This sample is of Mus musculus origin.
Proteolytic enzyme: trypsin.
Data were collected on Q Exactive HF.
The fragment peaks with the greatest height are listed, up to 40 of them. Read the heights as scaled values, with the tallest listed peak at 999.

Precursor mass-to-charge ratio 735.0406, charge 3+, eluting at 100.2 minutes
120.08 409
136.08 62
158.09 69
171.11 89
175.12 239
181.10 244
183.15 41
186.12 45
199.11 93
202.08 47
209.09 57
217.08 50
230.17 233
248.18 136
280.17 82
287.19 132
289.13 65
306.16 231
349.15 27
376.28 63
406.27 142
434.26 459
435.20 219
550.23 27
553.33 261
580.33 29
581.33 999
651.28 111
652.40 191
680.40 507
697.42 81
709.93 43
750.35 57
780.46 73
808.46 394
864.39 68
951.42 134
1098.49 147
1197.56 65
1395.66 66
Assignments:
581.33	b3
680.40	b4
434.26	b2
120.08	imm(F)
808.46	b5
553.33	a3
181.10	int PT-H2O
175.12	y1
230.17	cleaved tag
306.16	y2
435.20	y3
652.40	a4
1098.49	y9
406.27	a2
951.42	y8
287.19	b1
651.28	y5
199.11	int PT
171.11	int PT-CO
780.46	a5
158.09	y1-NH3
864.39	y7
1395.66	y12
1197.56	y10
289.13	y2-NH3
750.35	y6
217.08	int TD
202.08	int SN
550.23	y4
349.15	int FSN
Peptide call: (tmt)-GFFVQPTVFSNVTDEMR, probability 0.99
Chemical formula: C97[13C]4H152N23[15N]O29S
Theoretical neutral mass: 2202.0982 Da
Precursor error: +0.8 ppm
Share of listed intensity explained: 90%
Bond coverage: 15 of 16
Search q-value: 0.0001
Neutral mass: 2202.100 Da